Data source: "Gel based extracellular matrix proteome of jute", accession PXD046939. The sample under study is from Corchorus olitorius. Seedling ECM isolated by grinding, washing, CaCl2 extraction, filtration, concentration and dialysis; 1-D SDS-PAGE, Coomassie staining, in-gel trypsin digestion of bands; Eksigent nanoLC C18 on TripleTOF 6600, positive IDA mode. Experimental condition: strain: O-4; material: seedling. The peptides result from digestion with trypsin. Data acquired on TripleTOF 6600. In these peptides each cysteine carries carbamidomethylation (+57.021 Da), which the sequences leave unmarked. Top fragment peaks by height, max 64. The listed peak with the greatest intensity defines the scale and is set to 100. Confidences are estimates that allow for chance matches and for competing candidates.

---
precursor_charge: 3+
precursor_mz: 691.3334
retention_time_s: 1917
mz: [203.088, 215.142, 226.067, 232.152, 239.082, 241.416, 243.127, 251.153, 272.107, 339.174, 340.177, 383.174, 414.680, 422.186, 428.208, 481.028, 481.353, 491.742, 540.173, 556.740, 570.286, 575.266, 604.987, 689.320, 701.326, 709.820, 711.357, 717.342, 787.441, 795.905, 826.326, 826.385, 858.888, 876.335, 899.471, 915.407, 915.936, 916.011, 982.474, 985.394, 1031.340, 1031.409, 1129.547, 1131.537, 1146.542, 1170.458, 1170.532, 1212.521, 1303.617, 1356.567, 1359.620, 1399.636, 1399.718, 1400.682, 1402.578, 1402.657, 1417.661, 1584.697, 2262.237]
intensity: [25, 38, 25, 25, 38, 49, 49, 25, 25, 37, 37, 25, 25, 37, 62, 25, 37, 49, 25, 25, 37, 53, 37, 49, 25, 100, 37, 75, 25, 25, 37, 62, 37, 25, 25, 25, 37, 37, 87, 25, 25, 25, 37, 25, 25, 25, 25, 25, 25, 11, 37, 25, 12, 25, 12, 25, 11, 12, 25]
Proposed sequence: EINGAGINSSFGVHQDVDGR
Chance of being right: 0.90
Calculated monoisotopic mass: 2070.9719 Da; Error: +3.1 ppm; Matched intensity: 21%; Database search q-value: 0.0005; Residues whose order the peaks leave open: E1-I7, G12-V13, Q15-R20
Annotation: 215.142 a2; 339.174 b3-H2O; 491.742 y9(2+); 689.320 y6; 826.385 y7; 982.474 y9; 1129.547 y10; 1303.617 y12; 1399.636 y13-H2O; 1417.661 y13